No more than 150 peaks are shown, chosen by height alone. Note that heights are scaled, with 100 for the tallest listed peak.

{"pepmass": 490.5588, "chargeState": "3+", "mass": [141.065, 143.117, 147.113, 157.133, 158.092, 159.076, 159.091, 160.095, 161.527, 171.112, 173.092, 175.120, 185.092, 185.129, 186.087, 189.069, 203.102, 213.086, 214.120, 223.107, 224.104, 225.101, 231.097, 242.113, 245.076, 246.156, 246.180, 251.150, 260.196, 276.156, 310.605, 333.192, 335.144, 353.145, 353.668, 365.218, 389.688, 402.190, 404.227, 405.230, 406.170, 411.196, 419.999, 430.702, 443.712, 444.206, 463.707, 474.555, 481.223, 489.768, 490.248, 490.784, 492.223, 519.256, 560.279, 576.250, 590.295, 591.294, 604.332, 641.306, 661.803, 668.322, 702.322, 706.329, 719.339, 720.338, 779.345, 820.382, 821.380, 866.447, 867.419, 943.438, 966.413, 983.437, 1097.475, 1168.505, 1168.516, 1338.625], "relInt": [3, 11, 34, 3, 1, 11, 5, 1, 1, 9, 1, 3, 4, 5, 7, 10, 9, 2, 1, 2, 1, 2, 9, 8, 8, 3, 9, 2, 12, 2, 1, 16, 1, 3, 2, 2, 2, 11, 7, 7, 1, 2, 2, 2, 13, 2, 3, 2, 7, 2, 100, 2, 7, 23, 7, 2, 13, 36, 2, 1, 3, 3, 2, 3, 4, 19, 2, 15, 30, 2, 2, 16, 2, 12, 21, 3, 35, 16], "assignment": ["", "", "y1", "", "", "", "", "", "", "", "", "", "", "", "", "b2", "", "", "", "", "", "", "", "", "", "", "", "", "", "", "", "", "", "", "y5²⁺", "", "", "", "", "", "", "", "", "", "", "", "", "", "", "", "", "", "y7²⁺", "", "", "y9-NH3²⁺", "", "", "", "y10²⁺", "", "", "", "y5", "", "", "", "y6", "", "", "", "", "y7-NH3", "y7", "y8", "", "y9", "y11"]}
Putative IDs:
1) MGIANYNNEC(+57.02)RK (0.99)
Monoisotopic mass: 1468.6551 Da | Mass error: -0.4 ppm | Explained intensity: 24% | Protein: Isoleucine--tRNA ligase, cytoplasmic (iars-1, Q21926) | Taxon: Caenorhabditis elegans | Precursor neutral mass: 1468.655 Da | Order not shown by the fragments: N8-R11

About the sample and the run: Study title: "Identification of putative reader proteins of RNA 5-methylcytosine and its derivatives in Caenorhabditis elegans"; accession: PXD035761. Species of origin: Caenorhabditis elegans. Whole-worm lysate pulldown with biotinylated modified RNA baits; TCEP reduction, iodoacetamide alkylation, Lys-C/trypsin digestion, C18 desalting; nano RP-LC (50 cm EASY-Spray C18, 4 h gradient) on Q Exactive, DDA top-15 HCD; MaxQuant, iBAQ. Proteins were proteolysed with trypsin. Analysis was carried out on Q Exactive. Note that fragments of known charge are reported as if singly charged.